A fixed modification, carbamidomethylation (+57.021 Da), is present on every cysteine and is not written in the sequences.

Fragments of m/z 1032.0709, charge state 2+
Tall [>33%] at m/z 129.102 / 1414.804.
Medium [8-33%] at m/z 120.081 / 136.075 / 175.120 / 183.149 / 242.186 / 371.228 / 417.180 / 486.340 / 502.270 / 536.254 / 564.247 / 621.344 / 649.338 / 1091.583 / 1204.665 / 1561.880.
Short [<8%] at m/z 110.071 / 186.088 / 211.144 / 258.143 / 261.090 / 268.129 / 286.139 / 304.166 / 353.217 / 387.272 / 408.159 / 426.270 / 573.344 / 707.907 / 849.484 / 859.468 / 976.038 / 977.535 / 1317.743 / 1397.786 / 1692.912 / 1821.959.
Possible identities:
  LKEMFPIINQFTDVLVR (near certain, 99%)
Modified residues: none
Monoisotopic mass: 2062.1285 Da
Cleavages seen: 12 of 16
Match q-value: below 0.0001
Protein: Cytochrome P450 3A13 (Cyp3a13, Q64464)
Precursor neutral mass: 2062.127 Da
Residues whose order the peaks leave open: L1-K2, F11-D13, L15-V16
Marked peaks:
* 1414.804 = y12
* 1091.583 = y9
* 486.340 = y4
* 1204.665 = y10
* 649.338 = b5
* 1561.880 = y13
* 371.228 = b3
* 242.186 = b2
* 120.081 = imm. F
* 175.120 = y1
* 536.254 = internal-KEMF
* 183.149 = internal-PI-CO
* 621.344 = a5
* 502.270 = b4
* 408.159 = internal-EMF
* 1317.743 = y11
* 211.144 = internal-PI
* 849.484 = y7
* 261.090 = internal-EM
* 707.907 = y12²⁺
* 387.272 = y3
* 1692.912 = y14
* 977.535 = y8
* 353.217 = b3-H2O
* 859.468 = b7
* 1821.959 = y15
* 258.143 = internal-KE
* 1397.786 = y12-NH3

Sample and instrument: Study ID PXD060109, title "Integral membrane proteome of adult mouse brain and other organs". The sample was prepared from Mus musculus. The sample: genotype: wild type; material: intestine; extract: integral membrane fraction (carbonate-extracted); time: adult. The protease used was trypsin.